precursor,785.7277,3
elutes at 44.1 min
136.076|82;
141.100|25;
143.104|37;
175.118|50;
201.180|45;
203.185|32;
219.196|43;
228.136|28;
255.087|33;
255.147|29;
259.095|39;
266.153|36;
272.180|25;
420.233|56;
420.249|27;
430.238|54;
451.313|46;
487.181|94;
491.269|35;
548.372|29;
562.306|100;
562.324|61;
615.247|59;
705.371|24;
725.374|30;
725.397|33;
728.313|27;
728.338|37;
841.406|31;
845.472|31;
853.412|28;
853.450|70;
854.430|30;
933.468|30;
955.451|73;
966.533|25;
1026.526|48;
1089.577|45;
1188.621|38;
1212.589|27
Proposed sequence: (itraq8)-DAAYQIINDELM(ox)LDGTPR
Match confidence: very high
Modified residues: an iTRAQ 8-plex tag on the N-terminus and oxidation on M12 | Elemental formula: C94[13C]7H163N26[15N]O35S | Calculated mass: 2354.1731 Da | Error: -5.0 ppm | Order not fixed by the main ion series: I7-D14, G15-T16
Peak annotations:
136.076 → imm(Y)
175.118 → y1
255.147 → y2-NH3
272.180 → y2
420.233 → b1
430.238 → y4
491.269 → b2
562.306 → b3
725.374 → b4
853.450 → b5
966.533 → b6
1212.589 → y11-CH4SO

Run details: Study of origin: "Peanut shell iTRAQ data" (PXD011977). The sample originates from Arachis hypogaea. The sample: run type: fraction series; material: shell; extract: high-pH reversed-phase peptide fraction; itraq channels: mixed treatment conditions. The enzyme used for digestion was trypsin. Spectra were acquired on TripleTOF 5600.